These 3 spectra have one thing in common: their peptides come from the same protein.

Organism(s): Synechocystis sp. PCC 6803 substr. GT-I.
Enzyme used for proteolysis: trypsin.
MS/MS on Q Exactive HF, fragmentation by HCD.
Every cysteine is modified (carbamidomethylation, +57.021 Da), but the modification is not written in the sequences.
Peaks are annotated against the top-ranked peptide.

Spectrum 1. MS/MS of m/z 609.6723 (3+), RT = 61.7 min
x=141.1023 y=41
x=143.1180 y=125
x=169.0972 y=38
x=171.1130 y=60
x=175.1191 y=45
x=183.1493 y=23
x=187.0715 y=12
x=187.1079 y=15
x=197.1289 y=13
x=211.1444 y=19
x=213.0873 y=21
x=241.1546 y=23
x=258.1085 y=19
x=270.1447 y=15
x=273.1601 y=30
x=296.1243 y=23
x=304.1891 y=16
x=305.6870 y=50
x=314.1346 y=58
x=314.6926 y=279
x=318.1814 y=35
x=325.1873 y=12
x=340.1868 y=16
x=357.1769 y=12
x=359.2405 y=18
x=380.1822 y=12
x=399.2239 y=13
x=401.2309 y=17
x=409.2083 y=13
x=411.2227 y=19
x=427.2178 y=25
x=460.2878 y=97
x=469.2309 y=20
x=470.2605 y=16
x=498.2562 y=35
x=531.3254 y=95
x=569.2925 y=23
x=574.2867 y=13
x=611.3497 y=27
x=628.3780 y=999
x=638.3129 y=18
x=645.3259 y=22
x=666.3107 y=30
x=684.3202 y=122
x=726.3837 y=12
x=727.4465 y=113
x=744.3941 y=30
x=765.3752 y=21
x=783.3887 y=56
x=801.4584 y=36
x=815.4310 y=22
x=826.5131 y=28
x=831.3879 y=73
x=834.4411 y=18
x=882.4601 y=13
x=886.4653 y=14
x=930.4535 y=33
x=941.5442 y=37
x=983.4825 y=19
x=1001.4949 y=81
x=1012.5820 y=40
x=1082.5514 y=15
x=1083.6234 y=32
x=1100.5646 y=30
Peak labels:
mz,ion
175.1191,y1
359.2405,y3
460.2878,y4
531.3254,y5
628.3780,y6
314.6926,y6 2+
727.4465,y7
826.5131,y8
941.5442,y9
1012.5820,y10
1083.6234,y11
171.1130,b2
318.1814,b3
744.3941,b7
815.4310,b8
886.4653,b9
1001.4949,b10
1100.5646,b11
611.3497,y6-NH3
305.6870,y6-H2O 2+
726.3837,b7-H2O
983.4825,b10-H2O
1082.5514,b11-H2O
143.1180,a2
141.1023,internal PA-CO
169.0972,internal PA
187.0715,internal AD
197.1289,internal VP
213.0873,internal PN(deam)
258.1085,internal AAD
270.1447,internal PAT
296.1243,internal PN(deam)T-H2O
314.1346,internal PN(deam)T
357.1769,internal AADV
411.2227,internal DVVP
427.2178,internal PN(deam)TL
498.2562,internal PN(deam)TLA
569.2925,internal PN(deam)TLAA
Possible identities:
* GIFPN(deam)TLAADVVPATIAR | 95%

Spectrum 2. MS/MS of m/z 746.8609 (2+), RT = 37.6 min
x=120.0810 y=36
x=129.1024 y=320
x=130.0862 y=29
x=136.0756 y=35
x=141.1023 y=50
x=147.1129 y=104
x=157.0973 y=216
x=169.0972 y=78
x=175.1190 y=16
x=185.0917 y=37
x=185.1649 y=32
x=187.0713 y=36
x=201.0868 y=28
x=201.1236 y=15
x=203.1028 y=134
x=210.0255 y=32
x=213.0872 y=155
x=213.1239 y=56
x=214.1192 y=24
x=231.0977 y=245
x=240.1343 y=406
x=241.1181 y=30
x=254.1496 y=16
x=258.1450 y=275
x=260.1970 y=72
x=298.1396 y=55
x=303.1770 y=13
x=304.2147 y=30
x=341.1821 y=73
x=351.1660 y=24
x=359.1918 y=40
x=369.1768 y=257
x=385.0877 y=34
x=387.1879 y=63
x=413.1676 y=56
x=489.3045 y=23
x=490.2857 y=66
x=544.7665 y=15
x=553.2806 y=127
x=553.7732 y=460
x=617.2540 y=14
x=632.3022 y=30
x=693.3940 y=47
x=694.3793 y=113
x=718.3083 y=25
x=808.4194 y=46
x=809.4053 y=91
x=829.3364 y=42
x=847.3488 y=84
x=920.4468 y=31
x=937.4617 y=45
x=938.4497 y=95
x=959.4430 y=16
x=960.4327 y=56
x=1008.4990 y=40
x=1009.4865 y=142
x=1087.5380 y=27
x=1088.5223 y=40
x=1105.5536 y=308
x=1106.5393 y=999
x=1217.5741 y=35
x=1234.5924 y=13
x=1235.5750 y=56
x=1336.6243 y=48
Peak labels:
mz,ion
147.1129,y1
260.1970,y2
490.2857,y4
694.3793,y6
809.4053,y7
938.4497,y8
1009.4865,y9
1106.5393,y10
553.7732,y10 2+
1235.5750,y11
1336.6243,y12
157.0973,b2
258.1450,b3
387.1879,b4
130.0862,y1-NH3
920.4468,y8-H2O
1088.5223,y10-H2O
544.7665,y10-H2O 2+
1217.5741,y11-H2O
240.1343,b3-H2O
369.1768,b4-H2O
129.1024,a2
359.1918,a4
141.1023,internal PA-CO
169.0972,internal PA
201.0868,internal AE
201.1236,internal VT
203.1028,internal TE-CO
213.0872,internal TE-H2O
231.0977,internal TE
298.1396,internal EPA
413.1676,internal PAED
617.2540,internal PAEDGF
120.0810,F immonium
Possible identities:
* GVTEPAEDGFTQ(deam)IK | 95%

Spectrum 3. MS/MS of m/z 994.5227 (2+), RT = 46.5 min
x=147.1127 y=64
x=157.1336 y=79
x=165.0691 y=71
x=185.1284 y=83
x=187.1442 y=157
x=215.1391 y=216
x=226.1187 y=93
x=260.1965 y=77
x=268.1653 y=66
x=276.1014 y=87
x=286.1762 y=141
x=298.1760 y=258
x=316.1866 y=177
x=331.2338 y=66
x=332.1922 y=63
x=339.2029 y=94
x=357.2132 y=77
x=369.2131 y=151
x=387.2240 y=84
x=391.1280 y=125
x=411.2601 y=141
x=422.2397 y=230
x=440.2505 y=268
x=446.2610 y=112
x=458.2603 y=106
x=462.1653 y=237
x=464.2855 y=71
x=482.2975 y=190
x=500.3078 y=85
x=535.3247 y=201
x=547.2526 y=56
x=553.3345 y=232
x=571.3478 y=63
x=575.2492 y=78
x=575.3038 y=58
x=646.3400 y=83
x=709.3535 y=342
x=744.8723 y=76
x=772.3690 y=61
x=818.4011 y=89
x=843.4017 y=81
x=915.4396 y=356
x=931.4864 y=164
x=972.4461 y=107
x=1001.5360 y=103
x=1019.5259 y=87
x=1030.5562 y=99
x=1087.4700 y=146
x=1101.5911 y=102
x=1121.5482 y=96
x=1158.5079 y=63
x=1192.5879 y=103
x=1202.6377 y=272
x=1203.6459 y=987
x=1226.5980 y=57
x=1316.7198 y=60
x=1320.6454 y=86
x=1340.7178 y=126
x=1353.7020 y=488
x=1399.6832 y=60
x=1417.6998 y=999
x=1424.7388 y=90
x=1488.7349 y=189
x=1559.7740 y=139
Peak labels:
mz,ion
147.1127,y1
260.1965,y2
331.2338,y3
446.2610,y4
575.3038,y5
646.3400,y6
1121.5482,y10
1192.5879,y11
1320.6454,y13
1417.6998,y14
709.3535,y14 2+
1488.7349,y15
744.8723,y15 2+
1559.7740,y16
215.1391,b2
316.1866,b3
500.3078,b5
571.3478,b6
1353.7020,y14-CH4SO
1399.6832,y14-H2O
1424.7388,y15-CH4SO
298.1760,b3-H2O
411.2601,b4-H2O
482.2975,b5-H2O
553.3345,b6-H2O
187.1442,a2
157.1336,internal IA-CO
185.1284,internal IA
226.1187,internal APG
268.1653,internal TIA-H2O
276.1014,internal M(ox)Q
286.1762,internal TIA
357.2132,internal TIAA
Possible identities:
* TLTIAAPGAASM(ox)QLAEN(deam)ALK | 99%

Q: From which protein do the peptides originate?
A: Orange carotenoid-binding protein (slr1963, P74102).

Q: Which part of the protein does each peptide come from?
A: GIFPNTLAADVVPATIAR (10-27), TLTIAAPGAASMQLAENALK (50-69), GVTEPAEDGFTQIK (255-268).

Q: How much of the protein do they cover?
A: Coverage 16% (52/317 residues).